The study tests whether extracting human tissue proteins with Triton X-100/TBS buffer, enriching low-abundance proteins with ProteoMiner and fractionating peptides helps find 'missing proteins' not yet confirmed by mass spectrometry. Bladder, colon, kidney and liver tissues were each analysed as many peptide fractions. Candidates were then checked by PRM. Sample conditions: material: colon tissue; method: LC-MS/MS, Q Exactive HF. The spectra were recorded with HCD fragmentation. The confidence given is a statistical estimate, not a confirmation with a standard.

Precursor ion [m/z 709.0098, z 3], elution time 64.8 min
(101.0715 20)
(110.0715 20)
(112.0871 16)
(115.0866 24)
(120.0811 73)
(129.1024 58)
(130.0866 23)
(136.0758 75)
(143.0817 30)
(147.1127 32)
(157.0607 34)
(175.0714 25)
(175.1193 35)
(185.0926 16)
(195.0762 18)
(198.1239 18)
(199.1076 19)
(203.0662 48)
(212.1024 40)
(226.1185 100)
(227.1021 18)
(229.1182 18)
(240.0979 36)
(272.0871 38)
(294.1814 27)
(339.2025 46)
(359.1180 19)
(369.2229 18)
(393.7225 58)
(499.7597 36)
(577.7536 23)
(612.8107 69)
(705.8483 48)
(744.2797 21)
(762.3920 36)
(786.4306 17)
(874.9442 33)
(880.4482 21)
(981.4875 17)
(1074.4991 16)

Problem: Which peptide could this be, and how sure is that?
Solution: SDSSPQLWPEPDFRNPPR (confidence 0.99)

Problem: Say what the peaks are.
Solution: Q immonium (101.0715), R-17 immonium (112.0871), F immonium (120.0811), a2 (175.0714), y1 (175.1193), internal SP (185.0926), internal PQ-28 (198.1239), internal PE-28 (199.1076), b2 (203.0662), internal NP (212.1024), internal PQ (226.1185), internal PE (227.1021), b3-18 (272.0871), internal PQL (339.2025), b4-18 (359.1180), y3 (369.2229), y6^2 (393.7225), y8^2 (499.7597), y10^2 (612.8107), y11^2 (705.8483), y12^2 (762.3920), y6 (786.4306), y14^2 (874.9442), y8-17 (981.4875)

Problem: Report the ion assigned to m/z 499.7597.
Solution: m/z 499.7597 is assigned as y8^2, that is, the last 8 residues (PDFRNPPR), charge 2+.

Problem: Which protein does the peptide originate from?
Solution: Dimethyladenosine transferase 2, mitochondrial (TFB2M, Q9H5Q4), residues 45 to 62.

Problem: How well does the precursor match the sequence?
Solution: The error is +2.4 ppm, given a calculated m/z of 709.0081.